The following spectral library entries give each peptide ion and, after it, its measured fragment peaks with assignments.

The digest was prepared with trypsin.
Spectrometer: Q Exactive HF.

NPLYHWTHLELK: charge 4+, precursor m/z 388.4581
mz:110.071 ab:9999 [Imm-H]
mz:120.081 ab:5473
mz:123.080 ab:494
mz:125.071 ab:494
mz:129.054 ab:620
mz:129.102 ab:6840 [y1-H2O+]
mz:130.065 ab:1861
mz:130.086 ab:5263 [y1-NH3+]
mz:132.081 ab:525
mz:133.085 ab:872
mz:136.075 ab:4597 [Imm-Y]
mz:144.080 ab:569
mz:147.112 ab:6015 [y1+]
mz:155.081 ab:4067
mz:159.092 ab:4289 [Imm-W]
mz:166.061 ab:493
mz:169.085 ab:1432
mz:173.128 ab:688
mz:175.119 ab:2232
mz:177.111 ab:539
mz:183.148 ab:2488
mz:187.143 ab:782
mz:193.134 ab:904
mz:197.129 ab:507
mz:201.122 ab:723
mz:211.021 ab:2264
mz:215.138 ab:1416 [int. LE-CO]
mz:221.127 ab:2719
mz:223.064 ab:1171
mz:228.110 ab:468
mz:230.117 ab:567
mz:242.187 ab:484 [y2-H2O+]
mz:243.133 ab:835 [int. LE]
mz:249.159 ab:525
mz:251.149 ab:765 [int. HL]
mz:260.197 ab:5380 [y2+]
mz:282.133 ab:2051
mz:284.101 ab:549
mz:291.132 ab:2182
mz:299.059 ab:686
mz:301.127 ab:2135 [int. YH]
mz:320.194 ab:592 [y5++]
mz:324.147 ab:509 [int. HW]
mz:327.096 ab:749
mz:329.819 ab:668
mz:355.194 ab:673 [y8+++]
mz:363.158 ab:461
mz:371.227 ab:3071 [y3-H2O+]
mz:379.943 ab:1330
mz:380.193 ab:718 [int. HLE]
mz:402.692 ab:1437
mz:409.548 ab:1634 [y9+++]
mz:426.198 ab:611
mz:463.757 ab:489 [y7++]
mz:468.236 ab:742
mz:481.239 ab:789 [int. THLE]
mz:484.222 ab:491
mz:502.323 ab:787 [y4+]
mz:532.285 ab:2398 [y8++]
mz:563.296 ab:1793
mz:639.376 ab:746 [y5+]
mz:664.336 ab:643
mz:740.427 ab:902 [y6+]
mz:926.501 ab:923 [y7+]
Match probability: 99%

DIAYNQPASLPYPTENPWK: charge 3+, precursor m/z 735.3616
mz:159.092 ab:1110 [Imm-W]
mz:167.081 ab:615
mz:169.097 ab:1396 [int. PA]
mz:171.113 ab:1510 [int. PT-CO]
mz:173.129 ab:850
mz:175.118 ab:1126
mz:183.112 ab:778
mz:183.149 ab:753
mz:186.124 ab:1212
mz:197.128 ab:766
mz:199.108 ab:834 [int. PT]
mz:201.123 ab:9032 [a2+]
mz:207.113 ab:1086 [y3-NH3++]
mz:212.103 ab:1273 [int. NP]
mz:214.117 ab:619
mz:218.149 ab:646
mz:226.081 ab:882 [int. EN-H2O]
mz:228.133 ab:774
mz:229.118 ab:4763 [b2+]
mz:233.128 ab:6078 [int. PY-CO]
mz:234.129 ab:644
mz:235.107 ab:742 [int. AY]
mz:238.118 ab:1599
mz:243.108 ab:1620 [int. NQ]
mz:244.091 ab:867 [int. EN]
mz:256.124 ab:854
mz:261.124 ab:1726 [int. PY]
mz:278.113 ab:1025 [int. YN]
mz:284.139 ab:1203 [int. PW]
mz:300.155 ab:2863 [b3+]
mz:333.192 ab:867 [y2+]
mz:339.165 ab:3027
mz:349.151 ab:1192 [int. AYN]
mz:366.176 ab:649
mz:406.169 ab:862 [int. YNQ]
mz:410.241 ab:1416
mz:428.285 ab:693
mz:430.244 ab:3257 [y3+]
mz:436.221 ab:1406 [y7++]
mz:438.233 ab:1017
mz:442.190 ab:1852 [int. PTEN]
mz:463.212 ab:652 [b4+]
mz:477.208 ab:844 [int. AYNQ]
mz:484.237 ab:710
mz:524.304 ab:6083
mz:527.263 ab:745 [y4-NH3+]
mz:544.288 ab:1704 [y4+]
mz:577.262 ab:915 [b5+]
mz:673.326 ab:938 [y5+]
mz:705.318 ab:2044 [b6+]
mz:708.309 ab:636
mz:727.354 ab:668
mz:774.374 ab:1689 [y6+]
mz:784.366 ab:671 [b7-H2O+]
mz:820.409 ab:671
mz:854.404 ab:1056 [y7-NH3+]
mz:871.428 ab:9999 [y7+]
mz:932.501 ab:1286
mz:950.550 ab:1379
mz:1031.560 ab:742
mz:1034.487 ab:1400 [y8+]
mz:1047.601 ab:2221
mz:1131.547 ab:4414 [y9+]
mz:1258.700 ab:1272
Match probability: 99%

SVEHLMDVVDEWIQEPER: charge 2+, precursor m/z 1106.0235
mz:159.091 ab:527 [Imm-W]
mz:159.113 ab:1396 [a2+]
mz:175.119 ab:2394 [y1+]
mz:180.077 ab:534
mz:187.107 ab:961 [b2+]
mz:221.103 ab:1221
mz:223.155 ab:1791 [int. HL-CO]
mz:239.113 ab:760 [int. EH-CO]
mz:249.098 ab:1971 [int. EH-H2O]
mz:251.150 ab:2759 [int. HL]
mz:267.108 ab:4455 [int. EH]
mz:279.139 ab:523
mz:362.180 ab:696 [int. EHL-H2O]
mz:364.180 ab:669
mz:366.176 ab:510 [int. VEH]
mz:380.192 ab:2209 [int. EHL]
mz:384.186 ab:1426 [y3-NH3+]
mz:394.172 ab:858
mz:401.214 ab:5912 [y3+]
mz:408.184 ab:572
mz:425.213 ab:4016 [a4+]
mz:435.197 ab:776 [b4-H2O+]
mz:453.208 ab:9999 [b4+]
mz:497.215 ab:1170 [int. HLMD]
mz:507.256 ab:548
mz:512.244 ab:417 [y4-H2O+]
mz:520.285 ab:384
mz:530.257 ab:1493 [y4+]
mz:538.298 ab:3535 [a5+]
mz:548.284 ab:793 [b5-H2O+]
mz:566.292 ab:6821 [b5+]
mz:568.291 ab:419
mz:596.284 ab:448
mz:608.247 ab:500
mz:626.255 ab:579
mz:640.305 ab:386 [y5-H2O+]
mz:641.288 ab:536 [y5-NH3+]
mz:658.314 ab:2328 [y5+]
mz:669.334 ab:373 [a6+]
mz:697.332 ab:1645 [b6+]
mz:725.326 ab:463
mz:771.400 ab:1920 [y6+]
mz:794.350 ab:404 [b7-H2O+]
mz:812.359 ab:4023 [b7+]
mz:883.430 ab:605 [a8+]
mz:911.426 ab:2004 [b8+]
mz:948.443 ab:878 [y15++]
mz:957.476 ab:2903 [y7+]
mz:1010.493 ab:639 [b9+]
mz:1068.499 ab:565 [y8-H2O+]
mz:1086.517 ab:5454 [y8+]
mz:1125.516 ab:861 [b10+]
mz:1201.546 ab:4196 [y9+]
mz:1254.562 ab:812 [b11+]
mz:1300.613 ab:4951 [y10+]
mz:1399.683 ab:4128 [y11+]
mz:1440.659 ab:440
mz:1497.676 ab:357 [y12-NH3+]
mz:1514.712 ab:5043 [y12+]
mz:1628.732 ab:358 [y13-NH3+]
mz:1645.750 ab:8437 [y13+]
mz:1758.840 ab:4274 [y14+]
mz:1895.917 ab:528
mz:1896.868 ab:465
Match probability: 99%

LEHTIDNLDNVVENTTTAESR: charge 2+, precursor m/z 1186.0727
mz:175.119 ab:2441 [y1+]
mz:195.087 ab:1116
mz:221.103 ab:1966 [int. HT-H2O]
mz:239.113 ab:5590 [int. HT]
mz:262.150 ab:7265 [y2+]
mz:267.108 ab:2107 [int. EH]
mz:350.144 ab:1047
mz:362.181 ab:3069 [b3-H2O+]
mz:380.192 ab:9999 [b3+]
mz:391.192 ab:1998 [y3+]
mz:396.151 ab:2146
mz:436.218 ab:1061
mz:437.214 ab:1875
mz:449.215 ab:1280
mz:453.244 ab:1191 [a4+]
mz:462.230 ab:2265 [y4+]
mz:463.229 ab:6410 [b4-H2O+]
mz:467.225 ab:2225 [int. HTID]
mz:481.240 ab:7680 [b4+]
mz:548.320 ab:1215
mz:563.274 ab:2795 [y5+]
mz:566.335 ab:1125
mz:576.313 ab:3667 [b5-H2O+]
mz:594.323 ab:2232 [b5+]
mz:664.325 ab:2993 [y6+]
mz:691.338 ab:1295 [b6-H2O+]
mz:709.352 ab:3828 [b6+]
mz:765.373 ab:2883 [y7+]
mz:805.383 ab:1044 [b7-H2O+]
mz:809.378 ab:1076
mz:823.390 ab:2893 [b7+]
mz:879.415 ab:5864 [y8+]
mz:936.476 ab:2339 [b8+]
mz:990.447 ab:1161 [y9-H2O+]
mz:1008.456 ab:7636 [y9+]
mz:1034.492 ab:1249
mz:1047.488 ab:1183
mz:1051.502 ab:1997 [b9+]
mz:1056.003 ab:2206 [y19-H2O++]
mz:1056.498 ab:3745 [y19-NH3++]
mz:1065.005 ab:1903 [y19++]
mz:1065.507 ab:2717 [y19++ 13C]
mz:1107.524 ab:8993 [y10+]
mz:1165.541 ab:1860 [b10+]
mz:1168.562 ab:1333
mz:1169.045 ab:1725
mz:1177.081 ab:1103
mz:1177.563 ab:2915 [precursor-NH3++]
mz:1206.593 ab:3235 [y11+]
mz:1264.617 ab:2035 [b11+]
mz:1303.611 ab:1243 [y12-NH3+]
mz:1320.636 ab:9613 [y12+]
mz:1363.671 ab:1086 [b12+]
mz:1435.661 ab:7929 [y13+]
mz:1548.748 ab:3335 [y14+]
mz:1645.778 ab:1319
mz:1662.792 ab:6308 [y15+]
mz:1760.812 ab:1763
mz:1761.784 ab:1194
mz:1777.824 ab:8070 [y16+]
mz:1873.894 ab:1046
mz:1890.913 ab:4250 [y17+]
mz:1974.959 ab:1178
mz:1991.960 ab:3613 [y18+]
Match probability: 99%

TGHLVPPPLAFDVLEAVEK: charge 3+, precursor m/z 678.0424
mz:143.117 ab:271 [int. AV-CO]
mz:147.112 ab:1133 [y1+]
mz:171.113 ab:337 [int. AV]
mz:175.119 ab:551
mz:183.149 ab:695 [int. PL-CO]
mz:185.165 ab:555 [int. LV-CO]
mz:191.118 ab:842
mz:201.124 ab:685
mz:211.143 ab:302 [int. PL]
mz:213.160 ab:335 [int. LV]
mz:215.139 ab:785 [int. LE-CO]
mz:243.134 ab:900 [int. LE]
mz:253.638 ab:552
mz:258.145 ab:1018 [y2-H2O+]
mz:263.102 ab:788 [int. FD]
mz:276.156 ab:1446 [y2+]
mz:289.175 ab:1216
mz:296.133 ab:1192 [b3+]
mz:297.155 ab:581
mz:300.155 ab:632 [int. EAV]
mz:302.166 ab:1553
mz:303.092 ab:883
mz:303.674 ab:1627
mz:314.170 ab:1074 [int. LEA]
mz:325.151 ab:1116
mz:334.139 ab:781 [int. AFD]
mz:337.701 ab:1423
mz:350.692 ab:638
mz:351.700 ab:9999 [b7++]
mz:362.171 ab:609 [int. FDV]
mz:375.224 ab:814 [y3+]
mz:379.233 ab:322 [int. PPLA]
mz:381.216 ab:641
mz:400.226 ab:2433 [b8++]
mz:405.251 ab:1446 [int. PPPL]
mz:409.221 ab:1454 [b4+]
mz:413.243 ab:474
mz:424.217 ab:676
mz:446.261 ab:1322 [y4+]
mz:456.767 ab:292 [b9++]
mz:476.284 ab:1379 [int. PPPLA]
mz:480.292 ab:553 [a5+]
mz:490.243 ab:621
mz:492.284 ab:264 [b10++]
mz:506.273 ab:831
mz:508.288 ab:3391 [b5+]
mz:528.267 ab:717
mz:557.294 ab:265 [y5-H2O+]
mz:575.300 ab:1804 [y5+]
mz:587.328 ab:743 [b6-H2O+]
mz:603.323 ab:947
mz:605.340 ab:3652 [b6+]
mz:675.330 ab:289
mz:688.387 ab:2273 [y6+]
mz:702.391 ab:287 [b7+]
mz:738.386 ab:1197
mz:787.458 ab:1443 [y7+]
mz:818.464 ab:727
mz:902.480 ab:1985 [y8+]
mz:931.540 ab:678
mz:983.577 ab:601 [b10+]
mz:1049.567 ab:1117
mz:1050.554 ab:845
mz:1120.591 ab:1203 [y10+]
Match probability: 99%

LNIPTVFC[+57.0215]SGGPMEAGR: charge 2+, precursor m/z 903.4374
mz:129.102 ab:1385
mz:130.086 ab:574
mz:136.076 ab:2900
mz:143.117 ab:575
mz:147.112 ab:1432
mz:159.092 ab:803
mz:169.133 ab:1007
mz:171.112 ab:1528 [int. PT-CO]
mz:173.128 ab:659 [int. TV-CO]
mz:175.119 ab:1399 [y1+]
mz:181.097 ab:2505 [int. PT-H2O]
mz:183.113 ab:1201 [int. TV-H2O]
mz:183.149 ab:1232 [int. IP-CO]
mz:185.164 ab:651
mz:186.087 ab:597
mz:197.128 ab:918
mz:199.108 ab:1904 [int. PT]
mz:200.139 ab:1670 [a2+]
mz:201.122 ab:842 [int. TV]
mz:211.107 ab:1632 [b2-NH3+]
mz:211.143 ab:955 [int. IP]
mz:212.102 ab:1099 [int. GGP]
mz:213.159 ab:576
mz:214.118 ab:837
mz:215.138 ab:720
mz:216.097 ab:706
mz:228.134 ab:9999 [b2+]
mz:232.139 ab:511 [y2+]
mz:246.155 ab:1081
mz:254.149 ab:564
mz:261.155 ab:518
mz:265.117 ab:879
mz:280.165 ab:2308 [int. PTV-H2O]
mz:283.141 ab:831
mz:285.154 ab:583
mz:293.112 ab:1517
mz:298.176 ab:1966 [int. PTV]
mz:303.096 ab:702
mz:311.170 ab:682
mz:341.217 ab:597 [b3+]
mz:417.246 ab:551
mz:533.277 ab:810
mz:660.313 ab:965 [y6+]
mz:717.335 ab:1339 [y7+]
mz:733.331 ab:1327 [y14++]
mz:734.381 ab:644
mz:774.352 ab:2048 [y8+]
mz:848.421 ab:955
mz:861.383 ab:3205 [y9+]
mz:884.956 ab:537
mz:913.476 ab:1118
mz:913.961 ab:618
mz:970.008 ab:1402
mz:1021.416 ab:5024 [y10+]
mz:1070.071 ab:1344
mz:1070.559 ab:589
mz:1092.489 ab:1008
mz:1168.483 ab:7948 [y11+]
mz:1205.569 ab:905
mz:1225.163 ab:501
mz:1267.560 ab:2702 [y12+]
mz:1368.598 ab:1643 [y13+]
mz:1401.693 ab:1885
mz:1465.652 ab:8271 [y14+]
Match probability: 99%